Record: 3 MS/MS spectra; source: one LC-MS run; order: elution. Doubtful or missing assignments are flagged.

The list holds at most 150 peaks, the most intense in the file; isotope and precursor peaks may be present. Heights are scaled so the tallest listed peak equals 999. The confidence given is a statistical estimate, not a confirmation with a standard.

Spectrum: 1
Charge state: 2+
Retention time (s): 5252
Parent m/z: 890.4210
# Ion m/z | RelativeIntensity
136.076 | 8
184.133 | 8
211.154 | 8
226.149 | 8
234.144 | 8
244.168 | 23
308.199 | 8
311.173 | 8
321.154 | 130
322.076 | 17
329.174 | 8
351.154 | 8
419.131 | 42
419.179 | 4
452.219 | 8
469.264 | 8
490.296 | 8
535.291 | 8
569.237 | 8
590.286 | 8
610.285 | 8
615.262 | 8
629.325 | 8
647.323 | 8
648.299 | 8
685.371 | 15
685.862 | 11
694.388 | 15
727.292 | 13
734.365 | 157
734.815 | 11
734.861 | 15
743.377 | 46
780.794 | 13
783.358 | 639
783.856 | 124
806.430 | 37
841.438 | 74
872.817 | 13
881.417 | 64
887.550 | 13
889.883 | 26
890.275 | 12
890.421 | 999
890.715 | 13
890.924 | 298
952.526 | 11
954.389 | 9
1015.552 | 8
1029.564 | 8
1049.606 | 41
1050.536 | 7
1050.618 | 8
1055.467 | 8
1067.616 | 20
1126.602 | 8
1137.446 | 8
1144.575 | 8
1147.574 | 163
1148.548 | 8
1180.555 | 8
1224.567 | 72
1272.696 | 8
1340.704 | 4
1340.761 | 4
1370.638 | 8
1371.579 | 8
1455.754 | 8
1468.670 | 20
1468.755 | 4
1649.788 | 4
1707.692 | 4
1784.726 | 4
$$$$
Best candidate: LTPPGS(ph)PPILSASGT(ph)PK [medium]; else LTPPGS(ph)PPILSAS(ph)GTPK [very low]
The doubt is over which residue is modified.
Fragment matches under the best match: 244.168 -> y2; 308.199 -> internal PPI; 535.291 -> b6-H3PO4; 569.237 -> y5; 615.262 -> b6-H2O; 629.325 -> y7-H3PO4; 727.292 -> y7; 734.365 -> y15-H3PO4^2+; 734.815 -> y14^2+; 734.861 -> y15-H3PO4^2+ isotope; 783.358 -> y15^2+; 783.856 -> y15^2+ isotope; 841.438 -> precursor-H3PO4^2+; 881.417 -> precursor-H2O^2+; 890.421 -> precursor^2+; 890.924 -> precursor^2+ isotope; 1049.606 -> y11-H3PO4; 1050.536 -> y10; 1050.618 -> y11-H3PO4 isotope; 1147.574 -> y11; 1371.579 -> y13; 1468.670 -> y14

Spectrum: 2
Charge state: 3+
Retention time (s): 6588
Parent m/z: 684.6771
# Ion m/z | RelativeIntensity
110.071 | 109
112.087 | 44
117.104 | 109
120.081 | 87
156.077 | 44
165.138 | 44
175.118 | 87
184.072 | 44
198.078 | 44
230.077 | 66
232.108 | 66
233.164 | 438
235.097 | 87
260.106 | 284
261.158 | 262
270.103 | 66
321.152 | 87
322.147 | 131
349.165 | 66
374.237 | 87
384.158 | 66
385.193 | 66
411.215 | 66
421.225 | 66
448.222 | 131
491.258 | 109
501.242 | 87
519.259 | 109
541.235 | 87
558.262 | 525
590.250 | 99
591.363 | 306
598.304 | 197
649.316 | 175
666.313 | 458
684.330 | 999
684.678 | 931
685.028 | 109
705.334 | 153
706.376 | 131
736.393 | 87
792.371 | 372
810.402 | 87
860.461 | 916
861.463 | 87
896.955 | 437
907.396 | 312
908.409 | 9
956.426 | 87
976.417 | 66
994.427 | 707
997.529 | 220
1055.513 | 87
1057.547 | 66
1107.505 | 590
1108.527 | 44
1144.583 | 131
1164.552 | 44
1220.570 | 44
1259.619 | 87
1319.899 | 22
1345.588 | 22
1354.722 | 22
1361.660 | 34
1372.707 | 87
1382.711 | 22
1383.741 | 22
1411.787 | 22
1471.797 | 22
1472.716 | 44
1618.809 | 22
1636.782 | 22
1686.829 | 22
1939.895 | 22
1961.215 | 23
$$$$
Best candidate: VC(cam)PSHVLDFHPGDAFVVR [high]
Mods: carbamidomethylation on C2; Bonds covered: 10 of 17; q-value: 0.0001
Fragment matches: 110.071 -> Imm-H; 112.087 -> Imm-R-NH3; 120.081 -> Imm-F; 175.118 -> y1; 232.108 -> a2; 260.106 -> b2; 591.363 -> y5; 684.678 -> precursor^3+; 706.376 -> y6; 736.393 -> y13^2+; 860.461 -> y8; 861.463 -> y8 isotope; 896.955 -> y16^2+; 997.529 -> y9; 1055.513 -> b9; 1144.583 -> y10; 1259.619 -> y11; 1372.707 -> y12; 1471.797 -> y13

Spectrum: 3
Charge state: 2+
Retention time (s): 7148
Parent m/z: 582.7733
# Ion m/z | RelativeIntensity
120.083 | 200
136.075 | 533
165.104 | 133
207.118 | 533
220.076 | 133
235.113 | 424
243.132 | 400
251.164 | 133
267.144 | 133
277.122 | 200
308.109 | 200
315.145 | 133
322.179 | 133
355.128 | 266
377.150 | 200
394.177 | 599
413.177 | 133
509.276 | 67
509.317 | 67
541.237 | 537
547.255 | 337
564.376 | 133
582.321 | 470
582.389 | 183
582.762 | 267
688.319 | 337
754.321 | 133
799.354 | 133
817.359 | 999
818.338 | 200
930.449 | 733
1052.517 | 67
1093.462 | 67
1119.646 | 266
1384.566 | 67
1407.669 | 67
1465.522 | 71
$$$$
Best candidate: AYLEFFC(cam)SK [high]
Mods: carbamidomethylation on C7; Bonds covered: 6 of 8; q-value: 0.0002
Fragment matches: 120.083 -> Imm-F; 136.075 -> Imm-Y; 235.113 -> b2; 308.109 -> internal FC(cam); 377.150 -> y3-NH3; 394.177 -> y3; 541.237 -> y4; 547.255 -> y8^2+; 688.319 -> y5; 799.354 -> y6-H2O; 817.359 -> y6; 930.449 -> y7

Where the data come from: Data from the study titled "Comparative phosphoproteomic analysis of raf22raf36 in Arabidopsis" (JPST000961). The sample material stems from Arabidopsis thaliana. The study examines how the Raf-like kinases Raf36 and Raf22, which act downstream of SnRK2 kinases, shape abscisic acid (ABA) signalling in Arabidopsis. Phosphoproteomes of wild-type and raf22raf36-1 double mutant plants were compared to find proteins phosphorylated downstream of these kinases. The peptides come from proteins digested with trypsin. What were the spectra measured on? TripleTOF 5600.